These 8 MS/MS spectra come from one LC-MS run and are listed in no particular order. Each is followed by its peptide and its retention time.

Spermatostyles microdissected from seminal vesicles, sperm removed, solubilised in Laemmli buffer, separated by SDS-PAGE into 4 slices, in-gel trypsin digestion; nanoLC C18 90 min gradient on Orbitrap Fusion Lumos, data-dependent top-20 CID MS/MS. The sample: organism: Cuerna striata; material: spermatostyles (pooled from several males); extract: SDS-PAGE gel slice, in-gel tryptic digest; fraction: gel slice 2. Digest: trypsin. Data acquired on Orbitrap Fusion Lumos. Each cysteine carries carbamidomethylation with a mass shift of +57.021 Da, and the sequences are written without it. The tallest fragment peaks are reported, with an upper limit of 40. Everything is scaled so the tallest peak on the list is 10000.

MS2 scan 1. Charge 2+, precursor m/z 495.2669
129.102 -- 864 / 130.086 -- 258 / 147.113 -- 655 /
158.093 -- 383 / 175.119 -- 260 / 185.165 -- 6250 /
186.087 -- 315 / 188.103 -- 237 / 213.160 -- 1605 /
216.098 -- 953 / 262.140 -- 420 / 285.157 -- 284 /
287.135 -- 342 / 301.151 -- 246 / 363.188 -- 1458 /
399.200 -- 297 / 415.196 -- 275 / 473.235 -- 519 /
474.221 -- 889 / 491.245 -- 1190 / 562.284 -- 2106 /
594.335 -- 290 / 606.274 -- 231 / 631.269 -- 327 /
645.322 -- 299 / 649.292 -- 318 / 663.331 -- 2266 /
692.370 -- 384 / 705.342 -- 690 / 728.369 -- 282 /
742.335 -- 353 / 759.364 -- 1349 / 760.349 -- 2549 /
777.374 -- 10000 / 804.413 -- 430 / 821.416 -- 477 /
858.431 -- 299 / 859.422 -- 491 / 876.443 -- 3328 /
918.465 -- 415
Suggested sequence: IVNTAQTDK
ID confidence: confident
Close rivals: -
Assignments: y1 +K 147.113, y2 +D 262.140, y3 +T 363.188, y4 +Q 491.245, y5 +A 562.284, y6 +T 663.331, y7 +N 777.374, y8 +V 876.443, b2 +IV 213.160, y1-H2O 129.102, y1-NH3 130.086, y4-H2O 473.235, y4-NH3 474.221, y6-H2O 645.322, y7-H2O 759.364, y7-NH3 760.349, y8-H2O 858.431, y8-NH3 859.422, a2 185.165, internal NT-CO 188.103, internal NT 216.098, internal NTA 287.135, internal TAQ 301.151, internal NTAQ 415.196
RT: 25.2 min

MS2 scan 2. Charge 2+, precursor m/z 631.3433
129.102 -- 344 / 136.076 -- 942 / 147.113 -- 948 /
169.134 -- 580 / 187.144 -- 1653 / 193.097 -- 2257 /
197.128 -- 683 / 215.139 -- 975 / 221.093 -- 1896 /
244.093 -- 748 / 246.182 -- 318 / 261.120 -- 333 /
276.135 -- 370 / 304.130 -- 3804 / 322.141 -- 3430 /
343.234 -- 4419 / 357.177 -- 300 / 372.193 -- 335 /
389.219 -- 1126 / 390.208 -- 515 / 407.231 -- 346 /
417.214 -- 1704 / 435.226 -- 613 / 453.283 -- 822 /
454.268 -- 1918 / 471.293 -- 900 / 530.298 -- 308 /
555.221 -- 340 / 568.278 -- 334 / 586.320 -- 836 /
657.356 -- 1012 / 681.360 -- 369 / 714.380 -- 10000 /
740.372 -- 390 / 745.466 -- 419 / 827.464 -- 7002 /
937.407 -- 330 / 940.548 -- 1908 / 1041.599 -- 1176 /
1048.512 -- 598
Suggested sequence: GYTLLGADQPVK
ID confidence: confident
Close rivals: -
Assignments: y1 +K 147.113, y2 +V 246.182, y3 +P 343.234, y4 +Q 471.293, y5 +D 586.320, y6 +A 657.356, y7 +G 714.380, y8 +L 827.464, y9 +L 940.548, y10 +T 1041.599, b2 +GY 221.093, b3 +T 322.141, b4 +L 435.226, y1-H2O 129.102, y4-H2O 453.283, y4-NH3 454.268, b3-H2O 304.130, b4-H2O 417.214, b5-H2O 530.298, a2 193.097, a4 407.231, internal PV-CO 169.134, internal TL-CO 187.144, internal PV 197.128, internal TL 215.139, internal DQ 244.093, internal LGAD 357.177, Imm-Y 136.076
RT: 67.1 min

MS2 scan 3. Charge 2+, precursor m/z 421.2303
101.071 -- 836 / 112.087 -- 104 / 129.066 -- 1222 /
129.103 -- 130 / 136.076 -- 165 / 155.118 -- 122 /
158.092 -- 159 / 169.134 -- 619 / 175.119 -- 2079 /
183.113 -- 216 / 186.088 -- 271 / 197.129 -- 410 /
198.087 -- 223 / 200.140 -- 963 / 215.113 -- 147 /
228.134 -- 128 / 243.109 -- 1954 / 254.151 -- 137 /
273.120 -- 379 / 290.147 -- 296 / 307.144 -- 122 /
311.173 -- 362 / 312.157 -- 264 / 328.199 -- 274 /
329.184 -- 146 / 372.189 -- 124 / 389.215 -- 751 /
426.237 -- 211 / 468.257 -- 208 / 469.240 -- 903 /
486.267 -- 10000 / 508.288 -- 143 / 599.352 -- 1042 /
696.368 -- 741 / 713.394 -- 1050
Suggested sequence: GANLPVDR
ID confidence: confident
Close rivals: -
Assignments: y1 +R 175.119, y2 +D 290.147, y3 +V 389.215, y4 +P 486.267, y5 +L 599.352, y6 +N 713.394, b2 +GA 129.066, b3 +N 243.109, y1-NH3 158.092, y2-NH3 273.120, y3-NH3 372.189, y4-H2O 468.257, y4-NH3 469.240, y6-NH3 696.368, a2 101.071, a3 215.113, internal PV-CO 169.134, internal AN 186.088, internal PV 197.129, internal NL-CO 200.140, internal NL 228.134, internal PVD 312.157, Imm-R-NH3 112.087
RT: 39.1 min

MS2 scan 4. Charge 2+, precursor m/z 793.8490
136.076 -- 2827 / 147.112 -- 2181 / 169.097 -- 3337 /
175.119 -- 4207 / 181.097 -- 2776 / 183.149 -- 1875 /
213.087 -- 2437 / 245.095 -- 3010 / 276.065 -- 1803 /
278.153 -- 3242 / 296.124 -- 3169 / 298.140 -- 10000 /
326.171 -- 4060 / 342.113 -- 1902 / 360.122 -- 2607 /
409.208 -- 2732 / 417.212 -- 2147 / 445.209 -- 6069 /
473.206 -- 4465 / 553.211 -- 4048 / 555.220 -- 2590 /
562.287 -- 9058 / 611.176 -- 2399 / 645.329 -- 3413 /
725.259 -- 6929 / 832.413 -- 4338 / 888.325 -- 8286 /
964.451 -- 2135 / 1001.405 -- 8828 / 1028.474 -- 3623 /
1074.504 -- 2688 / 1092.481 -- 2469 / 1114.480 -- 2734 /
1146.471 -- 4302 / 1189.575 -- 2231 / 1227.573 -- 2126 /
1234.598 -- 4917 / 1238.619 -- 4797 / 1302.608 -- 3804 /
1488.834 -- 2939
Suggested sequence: M(+15.99)PDLILYGDCDMK
ID confidence: confident
Close rivals: -
Assignments: y1 +K 147.112, y2 +M 278.153, y4 +CD 553.211, y6 +GD 725.259, y7 +Y 888.325, y8 +L 1001.405, y9 +I 1114.480, y10 +L 1227.573, b2 +M(+15.99)P 245.095, b3 +D 360.122, b4 +L 473.206, b2-CH4SO 181.097, b3-CH4SO 296.124, b3-H2O 342.113, b4-CH4SO 409.208, a4 445.209, internal PDL 326.171, Imm-Y 136.076
RT: 79.5 min

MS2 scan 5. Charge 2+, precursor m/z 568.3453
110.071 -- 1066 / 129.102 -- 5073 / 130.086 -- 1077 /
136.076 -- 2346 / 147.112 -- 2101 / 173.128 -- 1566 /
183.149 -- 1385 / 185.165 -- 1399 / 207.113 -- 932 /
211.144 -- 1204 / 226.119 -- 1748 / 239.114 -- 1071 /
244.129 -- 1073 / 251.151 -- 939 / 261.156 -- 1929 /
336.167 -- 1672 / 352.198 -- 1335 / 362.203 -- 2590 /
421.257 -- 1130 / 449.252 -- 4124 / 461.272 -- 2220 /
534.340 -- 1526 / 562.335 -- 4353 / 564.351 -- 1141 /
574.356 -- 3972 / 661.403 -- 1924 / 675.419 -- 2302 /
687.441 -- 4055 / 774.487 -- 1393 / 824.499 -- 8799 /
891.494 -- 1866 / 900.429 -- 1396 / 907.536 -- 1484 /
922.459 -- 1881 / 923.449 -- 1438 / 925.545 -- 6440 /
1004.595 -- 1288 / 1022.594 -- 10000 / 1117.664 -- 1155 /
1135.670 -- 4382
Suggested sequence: LPTHIIVTNK
ID confidence: confident
Close rivals: -
Assignments: y1 +K 147.112, y2 +N 261.156, y3 +T 362.203, y4 +V 461.272, y5 +I 574.356, y6 +I 687.441, y7 +H 824.499, y8 +T 925.545, y9 +P 1022.594, b2 +LP 211.144, b4 +TH 449.252, b5 +I 562.335, b6 +I 675.419, b7 +V 774.487, y1-H2O 129.102, y1-NH3 130.086, y2-NH3 244.129, y8-H2O 907.536, y9-H2O 1004.595, a2 183.149, a4 421.257, a5 534.340, internal TH 239.114, internal HI 251.151, internal PTH 336.167, internal THI 352.198, internal PTHIIV 661.403, Imm-H 110.071
RT: 47.9 min

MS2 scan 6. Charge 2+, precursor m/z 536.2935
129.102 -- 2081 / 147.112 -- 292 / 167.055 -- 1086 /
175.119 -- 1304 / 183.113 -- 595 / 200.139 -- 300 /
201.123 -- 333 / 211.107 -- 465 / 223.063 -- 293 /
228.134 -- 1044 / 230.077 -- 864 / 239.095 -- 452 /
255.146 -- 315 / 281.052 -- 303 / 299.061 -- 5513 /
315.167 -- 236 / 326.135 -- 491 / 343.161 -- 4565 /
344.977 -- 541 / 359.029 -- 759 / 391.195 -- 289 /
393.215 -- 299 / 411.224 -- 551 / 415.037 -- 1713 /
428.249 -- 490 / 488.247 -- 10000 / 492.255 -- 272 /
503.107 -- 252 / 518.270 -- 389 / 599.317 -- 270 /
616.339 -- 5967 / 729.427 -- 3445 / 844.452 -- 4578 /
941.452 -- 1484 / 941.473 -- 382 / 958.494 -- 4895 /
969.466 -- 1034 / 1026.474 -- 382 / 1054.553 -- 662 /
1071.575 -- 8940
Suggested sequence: LNDIKPSER
ID confidence: confident
Close rivals: -
Assignments: y1 +R 175.119, y3 +SE 391.195, y4 +P 488.247, y5 +K 616.339, y6 +I 729.427, y7 +D 844.452, y8 +N 958.494, b2 +LN 228.134, b3 +D 343.161, y5-NH3 599.317, y8-NH3 941.473, b2-NH3 211.107, b3-NH3 326.135, a2 200.139, a3 315.167, p 1071.575, internal ND 230.077
RT: 28.4 min

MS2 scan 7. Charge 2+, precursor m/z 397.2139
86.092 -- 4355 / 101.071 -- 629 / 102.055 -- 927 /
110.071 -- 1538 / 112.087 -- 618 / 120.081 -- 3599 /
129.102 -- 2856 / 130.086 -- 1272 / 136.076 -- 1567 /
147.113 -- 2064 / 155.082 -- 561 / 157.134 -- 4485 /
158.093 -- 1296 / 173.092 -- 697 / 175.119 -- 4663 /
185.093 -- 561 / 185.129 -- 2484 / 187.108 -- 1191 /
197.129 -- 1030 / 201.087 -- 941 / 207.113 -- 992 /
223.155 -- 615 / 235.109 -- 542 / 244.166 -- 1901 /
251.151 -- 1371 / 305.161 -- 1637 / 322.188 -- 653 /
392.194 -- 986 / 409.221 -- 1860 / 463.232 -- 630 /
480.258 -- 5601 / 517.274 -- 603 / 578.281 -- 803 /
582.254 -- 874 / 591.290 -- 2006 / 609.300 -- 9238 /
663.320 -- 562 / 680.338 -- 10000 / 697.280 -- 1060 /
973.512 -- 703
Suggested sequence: LAEASFR
ID confidence: confident
Close rivals: -
Assignments: y1 +R 175.119, y2 +F 322.188, y3 +S 409.221, y4 +A 480.258, y5 +E 609.300, y6 +A 680.338, b2 +LA 185.129, y1-NH3 158.093, y2-NH3 305.161, y3-NH3 392.194, y4-NH3 463.232, y5-H2O 591.290, a2 157.134, internal AE-CO 173.092, internal AE 201.087, internal SF-CO 207.113, internal SF 235.109, Imm-E 102.055, Imm-R-NH3 112.087, Imm-F 120.081
RT: 42.8 min

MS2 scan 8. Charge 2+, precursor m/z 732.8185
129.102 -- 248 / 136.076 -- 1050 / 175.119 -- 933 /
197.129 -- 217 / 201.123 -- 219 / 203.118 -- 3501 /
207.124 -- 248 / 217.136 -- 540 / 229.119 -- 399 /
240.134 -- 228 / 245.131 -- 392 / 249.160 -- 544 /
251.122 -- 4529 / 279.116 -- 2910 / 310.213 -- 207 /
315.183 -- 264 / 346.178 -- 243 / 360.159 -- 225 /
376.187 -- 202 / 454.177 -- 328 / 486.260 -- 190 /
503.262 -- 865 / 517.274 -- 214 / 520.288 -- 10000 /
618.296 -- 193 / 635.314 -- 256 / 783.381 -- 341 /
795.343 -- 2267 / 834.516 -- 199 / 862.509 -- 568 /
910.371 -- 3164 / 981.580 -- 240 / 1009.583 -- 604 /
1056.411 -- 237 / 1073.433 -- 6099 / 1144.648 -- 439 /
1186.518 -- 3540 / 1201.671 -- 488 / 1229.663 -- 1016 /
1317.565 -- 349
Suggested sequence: FMIYDCDPFTR
ID confidence: confident
Close rivals: -
Assignments: y1 +R 175.119, y4 +PFT 520.288, y5 +D 635.314, y6 +C 795.343, y7 +D 910.371, y8 +Y 1073.433, y9 +I 1186.518, y10 +M 1317.565, b2 +FM 279.116, y4-NH3 503.262, y8-NH3 1056.411, a2 251.122, internal MI-CO 217.136, internal MI 245.131, internal PFT 346.178, Imm-Y 136.076
RT: 91.2 min